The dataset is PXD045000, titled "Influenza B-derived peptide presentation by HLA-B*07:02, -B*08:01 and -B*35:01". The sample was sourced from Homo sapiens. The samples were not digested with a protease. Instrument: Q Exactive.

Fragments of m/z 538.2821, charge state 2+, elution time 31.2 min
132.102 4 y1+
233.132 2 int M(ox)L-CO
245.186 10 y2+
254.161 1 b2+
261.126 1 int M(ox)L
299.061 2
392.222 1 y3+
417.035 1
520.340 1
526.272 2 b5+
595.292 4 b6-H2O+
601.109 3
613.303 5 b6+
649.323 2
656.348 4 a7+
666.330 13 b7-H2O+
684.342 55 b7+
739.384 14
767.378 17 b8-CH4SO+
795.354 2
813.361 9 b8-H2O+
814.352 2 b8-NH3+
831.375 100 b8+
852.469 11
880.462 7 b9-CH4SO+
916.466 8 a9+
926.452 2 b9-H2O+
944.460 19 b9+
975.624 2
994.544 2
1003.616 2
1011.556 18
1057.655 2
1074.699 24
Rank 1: RPNGTSAM(ox)LL (prob. 99%)
PTMs: oxidation on M8
Formula: C44H78N14O15S
Monoisotopic mass: 1074.5492 Da
Precursor error: +0.4 ppm
Share of listed intensity explained: 76%
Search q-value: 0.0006
Observed mass: 1074.550 Da